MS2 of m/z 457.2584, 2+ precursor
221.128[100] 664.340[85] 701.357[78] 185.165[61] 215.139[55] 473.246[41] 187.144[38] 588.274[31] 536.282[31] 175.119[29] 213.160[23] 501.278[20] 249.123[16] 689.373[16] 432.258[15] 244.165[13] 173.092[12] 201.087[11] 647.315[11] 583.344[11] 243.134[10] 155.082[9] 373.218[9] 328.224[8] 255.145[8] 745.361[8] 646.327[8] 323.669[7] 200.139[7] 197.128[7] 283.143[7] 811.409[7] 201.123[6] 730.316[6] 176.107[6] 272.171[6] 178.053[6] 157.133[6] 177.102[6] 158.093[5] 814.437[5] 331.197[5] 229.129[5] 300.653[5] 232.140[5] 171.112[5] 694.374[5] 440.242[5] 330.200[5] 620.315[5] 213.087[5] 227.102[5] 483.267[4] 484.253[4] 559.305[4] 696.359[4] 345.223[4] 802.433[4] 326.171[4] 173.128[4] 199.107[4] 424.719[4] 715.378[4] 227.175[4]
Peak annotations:
175.119 y(1) +R
473.246 y(5)
588.274 y(6) +D
701.357 y(7) +L
814.437 y(8) +I
213.160 b(2) +VI
158.093 y(1)-NH3
185.165 a(2)
Match: VILDGGPSR
Confidence: 90%
Next best: VLLDGGPSR - 5%
I/L variants: identical fragment masses.
Mods: none; Chemical formula: C39H68N12O13; Theoretical neutral mass: 912.5029 Da; Precursor mass error: -0.7 ppm; Explained intensity: 29%

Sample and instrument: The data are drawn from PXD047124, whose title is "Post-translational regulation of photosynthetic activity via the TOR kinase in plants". The sample was prepared from Nicotiana benthamiana. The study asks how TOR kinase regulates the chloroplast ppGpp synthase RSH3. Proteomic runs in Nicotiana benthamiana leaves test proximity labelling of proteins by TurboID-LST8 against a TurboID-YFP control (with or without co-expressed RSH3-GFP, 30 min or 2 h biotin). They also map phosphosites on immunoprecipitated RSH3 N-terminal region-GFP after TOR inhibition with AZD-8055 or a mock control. Sample conditions: material: leaf; treatment: biotin labelling; extract: streptavidin enrichment of biotinylated proteins. Protein cleavage by trypsin. Instrument used: Q Exactive. Fragmentation used: HCD.